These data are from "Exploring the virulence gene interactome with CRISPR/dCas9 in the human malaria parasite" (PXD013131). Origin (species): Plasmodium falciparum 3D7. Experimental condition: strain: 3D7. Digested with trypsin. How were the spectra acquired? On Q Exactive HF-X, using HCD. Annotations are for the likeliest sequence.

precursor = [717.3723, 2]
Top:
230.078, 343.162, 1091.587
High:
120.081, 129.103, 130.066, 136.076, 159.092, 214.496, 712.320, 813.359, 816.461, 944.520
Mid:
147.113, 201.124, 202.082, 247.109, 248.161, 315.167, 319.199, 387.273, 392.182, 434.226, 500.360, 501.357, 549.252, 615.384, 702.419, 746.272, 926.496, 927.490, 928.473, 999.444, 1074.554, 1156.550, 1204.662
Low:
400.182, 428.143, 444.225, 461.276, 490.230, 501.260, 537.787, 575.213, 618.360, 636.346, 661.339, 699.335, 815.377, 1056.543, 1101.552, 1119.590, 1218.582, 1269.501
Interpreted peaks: y_3+ +VLR at 387.273 | y_4+ +L at 500.360 | y_5+ +D at 615.384 | y_6+ +S at 702.419 | y_7+ +N at 816.461 | y_8+ +Q at 944.520 | y_9+ +F at 1091.587 | y_10+ +I at 1204.662 | b_2+ +ND at 230.078 | b_3+ +I at 343.162 | b_4+ +F at 490.230 | y_8-NH3+ at 927.490 | y_9-NH3+ at 1074.554 | y_9-NH3++ at 537.787 | a_2+ at 202.082 | a_3+ at 315.167 | imm. F at 120.081
First choice: NDIFQNSDLVLR (confidence 0.99)
Mods: none
Calculated mass: 1432.7310 Da
Bond coverage: 8 of 11
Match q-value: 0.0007
Protein match: Phospholipid/glycerol acyltransferase domain-containing protein (PF3D7_1447700, Q8IKZ8)
Organism: Plasmodium falciparum
Neutral mass: 1432.730 Da